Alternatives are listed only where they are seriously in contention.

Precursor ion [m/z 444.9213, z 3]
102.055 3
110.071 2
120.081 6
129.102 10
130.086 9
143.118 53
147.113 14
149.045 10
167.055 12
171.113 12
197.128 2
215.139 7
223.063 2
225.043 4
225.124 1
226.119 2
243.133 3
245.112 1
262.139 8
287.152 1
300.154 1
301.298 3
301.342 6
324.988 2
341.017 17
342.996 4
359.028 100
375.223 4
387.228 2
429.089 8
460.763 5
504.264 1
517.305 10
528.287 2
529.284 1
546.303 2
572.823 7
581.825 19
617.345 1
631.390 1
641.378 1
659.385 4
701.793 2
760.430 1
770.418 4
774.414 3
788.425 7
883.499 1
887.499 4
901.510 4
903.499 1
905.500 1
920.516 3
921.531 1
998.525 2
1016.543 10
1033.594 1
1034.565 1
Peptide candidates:
1) GLELFRLELDK (prob. 99%)
Modified residues: none
Formula: C61H101N15O18
Cleavages seen: 9 of 10
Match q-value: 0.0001
Observed mass: 1331.742 Da
Peak identities:
* 143.118 = a2
* 581.825 = y9^2+
* 147.113 = y1
* 171.113 = b2
* 129.102 = y1-H2O
* 517.305 = y8^2+
* 130.086 = y1-NH3
* 262.139 = y2
* 572.823 = y9-H2O^2+
* 120.081 = imm(F)
* 460.763 = y7^2+
* 375.223 = y3
* 920.516 = y7
* 102.055 = imm(E)
* 546.303 = int ELFR
* 387.228 = y6^2+
* 617.345 = y5
* 504.264 = y4
* 903.499 = y7-NH3
* 300.154 = b3
* 245.112 = y2-NH3
* 1033.594 = y8

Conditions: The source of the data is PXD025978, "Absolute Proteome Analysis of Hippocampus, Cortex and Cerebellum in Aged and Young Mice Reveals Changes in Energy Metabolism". This one is from Mus musculus. Sample conditions: strain: C57BL/10J; extract: SDS lysate, MED FASP LysC and trypsin digest. Cleavage enzyme: trypsin. Peptides were fragmented with HCD and the spectra were recorded on Q Exactive HF.